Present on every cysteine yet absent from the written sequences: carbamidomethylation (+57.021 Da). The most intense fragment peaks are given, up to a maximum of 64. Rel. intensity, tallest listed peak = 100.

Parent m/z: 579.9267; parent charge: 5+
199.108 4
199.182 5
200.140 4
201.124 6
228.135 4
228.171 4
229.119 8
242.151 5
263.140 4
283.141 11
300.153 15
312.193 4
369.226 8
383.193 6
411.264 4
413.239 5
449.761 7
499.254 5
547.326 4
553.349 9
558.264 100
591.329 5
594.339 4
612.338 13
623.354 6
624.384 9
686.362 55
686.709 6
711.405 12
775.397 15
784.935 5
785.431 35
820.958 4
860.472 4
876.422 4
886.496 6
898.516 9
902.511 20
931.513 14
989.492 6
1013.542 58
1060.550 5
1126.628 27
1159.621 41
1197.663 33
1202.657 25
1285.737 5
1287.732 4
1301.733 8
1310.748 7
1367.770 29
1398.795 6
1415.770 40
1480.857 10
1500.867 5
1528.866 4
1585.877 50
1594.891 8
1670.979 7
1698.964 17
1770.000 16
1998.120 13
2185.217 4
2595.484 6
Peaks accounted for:
y5	558.264
y6	686.362
y7	785.431
y8	898.516
y8^2	449.761
y9	1013.542
y10	1126.628
y11	1197.663
y12	1310.748
y13	1367.770
y14	1480.857
y15	1594.891
y20	2185.217
y24	2595.484
b5	499.254
b6	612.338
b7	711.405
b11	1202.657
b12	1301.733
b13	1415.770
b14	1528.866
b15	1585.877
b16	1698.964
b17	1770.000
b19	1998.120
b3-18	283.141
b15-17^2	784.935
a14	1500.867
PT internal	199.108
NL-28 internal	200.140
ID-28 internal	201.124
NL internal	228.135
VK internal	228.171
ID internal	229.119
GLA internal	242.151
PTL internal	312.193
PTLV internal	411.264
LAID internal	413.239
Ranked matches:
  DGKPTLVKPEHVNLGLAIDLVKPNGDR: 99%
Molecular formula: C128H215N37O39
Calculated monoisotopic mass: 2894.5978 Da
Precursor error: -0.2 ppm
Explained intensity: 75%
Bonds covered: 16 of 26
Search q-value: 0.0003
From protein: Multifunctional 2-oxoglutarate metabolism enzyme (kgd, A0ABY3YYC2)
Residues: 245-271
Taxon: Streptomyces rimosus
Precursor neutral mass: 2894.597 Da

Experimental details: This sample is of Streptomyces rimosus subsp. rimosus origin. Sample conditions: material: cells. Enzyme used for proteolysis: trypsin. MS instrument: Q Exactive HF. Fragments with a clear isotope pattern were recalculated as singly charged ions.